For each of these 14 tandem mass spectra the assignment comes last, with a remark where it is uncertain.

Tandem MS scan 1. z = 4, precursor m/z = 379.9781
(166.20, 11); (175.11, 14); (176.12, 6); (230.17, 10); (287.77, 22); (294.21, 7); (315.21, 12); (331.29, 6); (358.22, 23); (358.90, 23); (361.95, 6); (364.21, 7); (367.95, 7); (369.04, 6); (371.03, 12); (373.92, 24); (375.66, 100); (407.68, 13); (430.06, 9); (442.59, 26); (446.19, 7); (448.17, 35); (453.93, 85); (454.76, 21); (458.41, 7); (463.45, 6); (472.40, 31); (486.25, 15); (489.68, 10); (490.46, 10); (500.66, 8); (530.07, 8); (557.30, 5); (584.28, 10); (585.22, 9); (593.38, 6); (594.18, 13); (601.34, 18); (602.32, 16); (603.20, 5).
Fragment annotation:
| m/z | ion |
|---|---|
| 175.11 | y1 |
| 331.29 | y2 |
| 166.20 | y2^2+ |
| 287.77 | y4^2+ |
| 294.21 | b1^2+ |
| 358.22 | b2^2+ |
| 472.40 | b4^2+ |
| 594.18 | b6^2+ |
| 557.30 | y4-17 |
| 463.45 | b4-18^2+ |
| 375.66 | precursor-18^4+ |
ID: (+229.16)-K(+229.16)QVENERR
Confidence: fairly confident, 90%
Explained intensity: 36%; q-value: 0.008; Measured neutral mass: 1515.883 Da; Order not fixed by the main ion series: V3-E4, N5-E6

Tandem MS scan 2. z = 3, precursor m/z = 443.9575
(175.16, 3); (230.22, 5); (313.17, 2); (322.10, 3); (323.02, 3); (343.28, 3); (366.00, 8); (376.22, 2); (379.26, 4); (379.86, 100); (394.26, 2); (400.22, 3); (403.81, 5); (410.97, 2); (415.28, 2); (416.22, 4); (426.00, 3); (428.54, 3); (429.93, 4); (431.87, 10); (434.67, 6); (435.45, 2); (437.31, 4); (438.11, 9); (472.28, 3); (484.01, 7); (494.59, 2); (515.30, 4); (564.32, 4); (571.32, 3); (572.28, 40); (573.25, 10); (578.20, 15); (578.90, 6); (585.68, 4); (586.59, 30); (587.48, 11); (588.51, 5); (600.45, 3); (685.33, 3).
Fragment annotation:
| m/z | ion |
|---|---|
| 175.16 | y1 |
| 379.86 | y4^2+ |
| 437.31 | y5^2+ |
| 572.28 | b3 |
| 685.33 | b4 |
| 578.20 | b6^2+ |
| 438.11 | precursor-18^3+ |
| 573.25 | b3 isotope |
ID: (+229.16)-LNDLIK(+229.16)R
Confidence: tentative, 40%
Also possible: (+229.16)-LNDLLK(+229.16)R (tentative, 40%)
Measured neutral mass: 1328.851 Da

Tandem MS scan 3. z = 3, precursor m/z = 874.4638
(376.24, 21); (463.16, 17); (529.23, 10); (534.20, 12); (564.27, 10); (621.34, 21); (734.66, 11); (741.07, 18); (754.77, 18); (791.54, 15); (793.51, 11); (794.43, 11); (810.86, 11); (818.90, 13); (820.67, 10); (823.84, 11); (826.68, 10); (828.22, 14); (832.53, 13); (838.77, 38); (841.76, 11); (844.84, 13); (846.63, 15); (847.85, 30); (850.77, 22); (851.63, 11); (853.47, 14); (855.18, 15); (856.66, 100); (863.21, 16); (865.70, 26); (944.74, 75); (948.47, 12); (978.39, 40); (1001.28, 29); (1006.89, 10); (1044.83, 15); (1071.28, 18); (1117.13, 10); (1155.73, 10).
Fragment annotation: nothing assigned
ID: unknown
Measured neutral mass: 2620.370 Da

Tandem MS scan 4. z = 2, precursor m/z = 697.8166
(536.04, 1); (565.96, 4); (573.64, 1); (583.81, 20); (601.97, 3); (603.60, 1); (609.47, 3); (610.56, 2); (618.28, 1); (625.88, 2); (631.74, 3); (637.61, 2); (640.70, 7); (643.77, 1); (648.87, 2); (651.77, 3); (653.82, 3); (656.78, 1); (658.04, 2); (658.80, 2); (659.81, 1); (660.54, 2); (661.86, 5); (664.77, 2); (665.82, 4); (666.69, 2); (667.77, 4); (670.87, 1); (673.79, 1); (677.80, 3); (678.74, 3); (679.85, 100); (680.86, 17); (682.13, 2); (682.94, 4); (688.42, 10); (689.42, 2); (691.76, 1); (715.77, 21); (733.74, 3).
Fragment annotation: nothing assigned
ID: no reliable match
Measured neutral mass: 1393.619 Da

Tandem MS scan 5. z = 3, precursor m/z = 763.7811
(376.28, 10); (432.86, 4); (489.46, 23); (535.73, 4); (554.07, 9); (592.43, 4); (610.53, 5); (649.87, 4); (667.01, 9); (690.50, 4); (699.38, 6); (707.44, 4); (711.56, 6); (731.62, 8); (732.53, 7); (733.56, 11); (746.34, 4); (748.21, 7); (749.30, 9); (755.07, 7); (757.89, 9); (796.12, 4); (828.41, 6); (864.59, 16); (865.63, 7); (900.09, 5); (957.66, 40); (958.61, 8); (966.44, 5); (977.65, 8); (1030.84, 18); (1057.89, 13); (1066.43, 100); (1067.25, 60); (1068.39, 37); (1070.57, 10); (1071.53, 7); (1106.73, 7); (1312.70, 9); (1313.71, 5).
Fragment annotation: nothing assigned
ID: none found
Measured neutral mass: 2288.321 Da

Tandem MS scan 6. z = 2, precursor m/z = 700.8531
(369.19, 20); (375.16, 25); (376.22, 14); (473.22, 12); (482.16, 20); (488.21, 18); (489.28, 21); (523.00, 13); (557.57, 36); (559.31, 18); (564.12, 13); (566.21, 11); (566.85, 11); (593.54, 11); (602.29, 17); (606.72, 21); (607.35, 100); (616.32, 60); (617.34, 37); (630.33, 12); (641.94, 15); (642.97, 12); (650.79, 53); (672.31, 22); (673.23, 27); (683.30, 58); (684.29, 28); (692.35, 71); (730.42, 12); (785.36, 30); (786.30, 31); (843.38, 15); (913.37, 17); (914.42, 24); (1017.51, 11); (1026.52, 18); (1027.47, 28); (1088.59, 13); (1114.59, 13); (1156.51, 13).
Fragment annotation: nothing assigned
ID: unassigned
Measured neutral mass: 1399.692 Da

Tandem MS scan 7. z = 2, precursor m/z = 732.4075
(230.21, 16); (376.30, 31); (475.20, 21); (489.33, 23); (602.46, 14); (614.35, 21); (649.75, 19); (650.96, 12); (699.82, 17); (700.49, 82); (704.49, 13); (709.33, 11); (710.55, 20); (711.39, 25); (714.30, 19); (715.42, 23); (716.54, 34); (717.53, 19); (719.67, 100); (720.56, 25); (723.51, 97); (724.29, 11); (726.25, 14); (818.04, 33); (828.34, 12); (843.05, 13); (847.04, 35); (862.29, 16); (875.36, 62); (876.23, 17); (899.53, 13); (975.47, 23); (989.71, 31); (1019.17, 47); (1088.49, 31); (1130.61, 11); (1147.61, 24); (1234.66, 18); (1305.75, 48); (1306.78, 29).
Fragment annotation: nothing assigned
ID: unidentified
Measured neutral mass: 1462.800 Da

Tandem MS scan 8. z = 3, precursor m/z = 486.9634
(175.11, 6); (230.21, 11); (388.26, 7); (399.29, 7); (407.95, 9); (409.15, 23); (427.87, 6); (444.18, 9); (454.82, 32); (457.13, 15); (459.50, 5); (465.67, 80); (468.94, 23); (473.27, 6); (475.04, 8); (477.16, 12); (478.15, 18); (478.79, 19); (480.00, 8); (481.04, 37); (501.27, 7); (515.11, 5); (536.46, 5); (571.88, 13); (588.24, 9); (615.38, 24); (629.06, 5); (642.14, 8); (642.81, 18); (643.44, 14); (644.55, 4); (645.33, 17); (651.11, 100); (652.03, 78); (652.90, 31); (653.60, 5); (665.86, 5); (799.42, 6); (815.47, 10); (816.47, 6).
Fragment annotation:
| m/z | ion |
|---|---|
| 175.11 | y1 |
| 407.95 | y5^2+ |
| 536.46 | y8^2+ |
| 571.88 | y9^2+ |
| 388.26 | b2 |
| 501.27 | b3 |
| 588.24 | b4 |
| 645.33 | b5 |
| 799.42 | b7 |
| 642.81 | b9^2+ |
| 473.27 | a3 |
| 481.04 | precursor-18^3+ |
ID: (+229.16)-SALSGPGQK(+229.16)R
Confidence: fairly confident, 95%
Explained intensity: 19%; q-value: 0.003; Measured neutral mass: 1457.868 Da; Order not fixed by the main ion series: P6-G7, Q8-K9

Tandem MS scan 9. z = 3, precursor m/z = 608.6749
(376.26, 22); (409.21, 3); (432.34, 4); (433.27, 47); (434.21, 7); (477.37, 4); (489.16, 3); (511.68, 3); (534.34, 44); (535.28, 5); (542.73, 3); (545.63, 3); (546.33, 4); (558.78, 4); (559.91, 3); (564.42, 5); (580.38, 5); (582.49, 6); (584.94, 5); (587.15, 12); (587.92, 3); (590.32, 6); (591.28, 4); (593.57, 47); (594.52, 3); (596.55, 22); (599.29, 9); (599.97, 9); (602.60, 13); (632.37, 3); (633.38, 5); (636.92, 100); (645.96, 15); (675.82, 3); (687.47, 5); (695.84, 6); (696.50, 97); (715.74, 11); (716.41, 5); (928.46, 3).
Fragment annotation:
| m/z | ion |
|---|---|
| 376.26 | y1 |
| 433.27 | y2 |
| 534.34 | y3 |
| 633.38 | y4 |
| 596.55 | b9^2+ |
| 645.96 | b10^2+ |
| 696.50 | b11^2+ |
| 587.15 | b9-18^2+ |
| 636.92 | b10-18^2+ |
| 715.74 | b12-18^2+ |
| 602.60 | precursor-18^3+ |
| 434.21 | y2 isotope |
| 535.28 | y3 isotope |
ID: (+229.16)-ALADDDFLTVTGK(+229.16)
Confidence: fairly confident, 95%
Explained intensity: 71%; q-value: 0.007; Measured neutral mass: 1823.003 Da; Order not fixed by the main ion series: A1-T9

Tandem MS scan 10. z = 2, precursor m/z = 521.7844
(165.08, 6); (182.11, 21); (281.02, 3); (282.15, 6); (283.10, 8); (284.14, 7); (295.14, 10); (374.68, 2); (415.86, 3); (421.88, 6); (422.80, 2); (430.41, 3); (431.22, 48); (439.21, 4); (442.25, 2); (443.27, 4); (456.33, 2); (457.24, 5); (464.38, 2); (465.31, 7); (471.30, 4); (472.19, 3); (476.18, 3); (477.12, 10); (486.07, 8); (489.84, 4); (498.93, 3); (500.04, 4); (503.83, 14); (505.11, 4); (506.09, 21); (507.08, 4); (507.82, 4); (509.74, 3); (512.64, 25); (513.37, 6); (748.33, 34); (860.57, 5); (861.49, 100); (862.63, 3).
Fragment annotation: nothing assigned
ID: no peptide assigned
Measured neutral mass: 1041.554 Da

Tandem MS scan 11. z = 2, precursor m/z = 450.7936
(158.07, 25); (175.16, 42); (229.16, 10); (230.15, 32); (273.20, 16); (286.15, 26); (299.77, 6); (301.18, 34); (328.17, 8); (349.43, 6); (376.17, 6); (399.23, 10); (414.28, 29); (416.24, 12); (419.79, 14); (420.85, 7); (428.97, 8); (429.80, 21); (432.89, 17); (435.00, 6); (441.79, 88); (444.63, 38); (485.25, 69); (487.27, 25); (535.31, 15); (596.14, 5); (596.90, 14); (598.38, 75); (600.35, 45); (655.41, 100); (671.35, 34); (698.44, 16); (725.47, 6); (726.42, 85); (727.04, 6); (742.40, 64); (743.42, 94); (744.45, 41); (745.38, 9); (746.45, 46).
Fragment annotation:
| m/z | ion |
|---|---|
| 175.16 | y1 |
| 416.24 | y4 |
| 487.27 | y5 |
| 600.35 | y6 |
| 301.18 | b1 |
| 414.28 | b2 |
| 485.25 | b3 |
| 598.38 | b4 |
| 655.41 | b5 |
| 726.42 | b6 |
| 158.07 | y1-17 |
| 229.16 | y2-17 |
| 286.15 | y3-17 |
| 399.23 | y4-17 |
| 273.20 | a1 |
| 698.44 | a6 |
| 441.79 | precursor-18^2+ |
ID: (+229.16)-ALALGAR
Confidence: fairly confident, 90%
Explained intensity: 59%; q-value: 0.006; Measured neutral mass: 899.573 Da; Order not fixed by the main ion series: none

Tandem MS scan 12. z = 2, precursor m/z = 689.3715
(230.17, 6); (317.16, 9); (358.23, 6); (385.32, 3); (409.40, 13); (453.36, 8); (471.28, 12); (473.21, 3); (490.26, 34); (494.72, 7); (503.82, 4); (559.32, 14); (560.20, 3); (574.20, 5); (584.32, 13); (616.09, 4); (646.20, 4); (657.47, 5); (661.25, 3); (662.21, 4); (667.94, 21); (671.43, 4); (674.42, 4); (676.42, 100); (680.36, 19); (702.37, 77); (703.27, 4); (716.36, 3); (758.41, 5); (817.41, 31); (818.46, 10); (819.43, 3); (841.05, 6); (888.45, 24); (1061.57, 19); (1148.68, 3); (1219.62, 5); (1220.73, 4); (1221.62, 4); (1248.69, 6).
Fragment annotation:
| m/z | ion |
|---|---|
| 490.26 | y2 |
| 702.37 | y4 |
| 817.41 | y5 |
| 409.40 | y5^2+ |
| 1061.57 | y7 |
| 317.16 | b1 |
| 676.42 | b4 |
| 888.45 | b6 |
| 358.23 | y1-18 |
| 473.21 | y2-17 |
| 680.36 | precursor-18^2+ |
| 703.27 | y4 isotope |
| 818.46 | y5 isotope |
ID: (+229.16)-SPFDPDNK(+229.16)
Confidence: leaning, 65%
Measured neutral mass: 1376.728 Da

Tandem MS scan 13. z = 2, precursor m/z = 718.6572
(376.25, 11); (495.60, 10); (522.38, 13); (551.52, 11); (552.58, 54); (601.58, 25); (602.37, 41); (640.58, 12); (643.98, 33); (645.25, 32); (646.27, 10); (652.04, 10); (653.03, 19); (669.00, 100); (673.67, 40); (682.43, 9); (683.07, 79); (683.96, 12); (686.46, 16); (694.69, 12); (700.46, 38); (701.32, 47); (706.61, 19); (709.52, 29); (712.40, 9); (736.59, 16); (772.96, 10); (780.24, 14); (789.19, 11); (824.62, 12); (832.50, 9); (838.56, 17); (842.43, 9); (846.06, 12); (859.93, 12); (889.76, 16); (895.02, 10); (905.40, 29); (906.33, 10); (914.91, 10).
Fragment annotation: nothing assigned
ID: unassigned
Measured neutral mass: 1435.300 Da

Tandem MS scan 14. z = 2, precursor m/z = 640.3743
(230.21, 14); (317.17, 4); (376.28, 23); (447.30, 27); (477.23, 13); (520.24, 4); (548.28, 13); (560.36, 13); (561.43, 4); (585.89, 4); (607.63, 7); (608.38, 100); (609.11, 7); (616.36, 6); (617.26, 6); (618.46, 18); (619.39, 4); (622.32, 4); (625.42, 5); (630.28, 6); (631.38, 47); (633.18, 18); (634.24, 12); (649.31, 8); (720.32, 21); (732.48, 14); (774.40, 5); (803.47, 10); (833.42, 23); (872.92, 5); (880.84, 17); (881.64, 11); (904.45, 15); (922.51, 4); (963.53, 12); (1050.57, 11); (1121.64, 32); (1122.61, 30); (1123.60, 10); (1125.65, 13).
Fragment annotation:
| m/z | ion |
|---|---|
| 376.28 | y1 |
| 447.30 | y2 |
| 560.36 | y3 |
| 732.48 | y5 |
| 548.28 | b3 |
| 649.31 | b4 |
| 720.32 | b5 |
| 833.42 | b6 |
| 904.45 | b7 |
| 520.24 | a3 |
| 561.43 | y3 isotope |
ID: (+229.16)-M(+15.99)GNTAIAK(+229.16)
Confidence: fairly confident, 85%
Explained intensity: 27%; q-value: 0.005; Measured neutral mass: 1278.734 Da; Order not fixed by the main ion series: M1-N3

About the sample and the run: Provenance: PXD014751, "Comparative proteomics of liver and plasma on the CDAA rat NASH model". Taxonomy: Rattus norvegicus. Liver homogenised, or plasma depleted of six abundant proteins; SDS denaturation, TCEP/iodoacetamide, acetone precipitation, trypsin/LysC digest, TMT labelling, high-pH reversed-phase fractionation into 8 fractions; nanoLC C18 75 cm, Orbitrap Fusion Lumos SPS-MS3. Experimental condition: strain: Han Wistar (RjHan:WI); time: 12 weeks on diet; diet: CDAA and CSAA animals mixed in one TMT plex. The protease here was trypsin. Instrument used: Orbitrap Fusion Lumos. Fragmentation used: CID. Fragment masses are of low resolution, good to about 0.5 m/z.